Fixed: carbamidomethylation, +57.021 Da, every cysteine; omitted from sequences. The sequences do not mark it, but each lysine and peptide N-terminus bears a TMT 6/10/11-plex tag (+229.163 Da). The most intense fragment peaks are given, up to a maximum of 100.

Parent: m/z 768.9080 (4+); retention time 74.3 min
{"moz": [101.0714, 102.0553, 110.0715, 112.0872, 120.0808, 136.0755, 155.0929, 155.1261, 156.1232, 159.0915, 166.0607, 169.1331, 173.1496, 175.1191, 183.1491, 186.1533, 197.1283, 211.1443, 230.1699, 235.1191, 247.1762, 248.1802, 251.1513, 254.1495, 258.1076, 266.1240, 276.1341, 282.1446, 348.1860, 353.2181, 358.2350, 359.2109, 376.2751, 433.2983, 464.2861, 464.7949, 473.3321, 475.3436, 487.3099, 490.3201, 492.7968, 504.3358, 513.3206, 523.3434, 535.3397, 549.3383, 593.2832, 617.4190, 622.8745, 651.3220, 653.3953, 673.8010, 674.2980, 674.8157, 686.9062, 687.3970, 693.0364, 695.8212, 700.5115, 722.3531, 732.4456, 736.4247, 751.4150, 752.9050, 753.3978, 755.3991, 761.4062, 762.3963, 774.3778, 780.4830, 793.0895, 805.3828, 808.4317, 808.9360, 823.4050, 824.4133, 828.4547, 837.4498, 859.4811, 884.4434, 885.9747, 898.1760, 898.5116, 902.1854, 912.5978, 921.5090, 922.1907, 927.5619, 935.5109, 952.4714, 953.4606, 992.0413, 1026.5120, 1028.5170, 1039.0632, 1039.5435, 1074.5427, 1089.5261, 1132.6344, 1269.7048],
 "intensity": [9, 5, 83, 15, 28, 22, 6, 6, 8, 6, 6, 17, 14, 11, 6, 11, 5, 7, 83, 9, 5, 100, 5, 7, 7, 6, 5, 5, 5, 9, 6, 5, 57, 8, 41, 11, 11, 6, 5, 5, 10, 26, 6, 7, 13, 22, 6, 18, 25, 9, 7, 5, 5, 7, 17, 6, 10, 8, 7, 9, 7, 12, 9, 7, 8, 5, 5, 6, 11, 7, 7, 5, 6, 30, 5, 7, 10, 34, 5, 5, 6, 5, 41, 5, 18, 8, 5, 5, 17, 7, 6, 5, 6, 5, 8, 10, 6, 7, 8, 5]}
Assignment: QKPDGIFQEDGPVIHQEM(+15.99)IGGFR, 99%
Calculated mass: 3071.5904 Da
Mass error: +4.1 ppm
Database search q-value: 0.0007
Measured neutral mass: 3071.603 Da
Residues the ladder does not order: Q1-D4, Q16-E17, M18-F22
Peaks accounted for: y1 (175.1191), y8 (953.4606), b4 (927.5619), b4²⁺ (464.2861), b5²⁺ (492.7968), b6²⁺ (549.3383), b7²⁺ (622.8745), b8²⁺ (686.9062), b9²⁺ (751.4150), b10²⁺ (808.9360), b11²⁺ (837.4498), b12²⁺ (885.9747), b13²⁺ (935.5109), b14²⁺ (992.0413), b17³⁺ (793.0895), y9-CH4SO (1026.5120), parent-CH4SO⁴⁺ (752.9050), int(GPV) (254.1495), immonium Q (101.0714), immonium E (102.0553), immonium H (110.0715), immonium R-NH3 (112.0872), immonium F (120.0808), tag ion (230.1699)

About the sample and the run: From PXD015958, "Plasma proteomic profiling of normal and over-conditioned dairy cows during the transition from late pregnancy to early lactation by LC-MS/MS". Material from Bos taurus was analysed. Conditions of this sample: strain: Holstein; material: blood plasma. For digestion, trypsin was used. The instrument was Q Exactive Plus.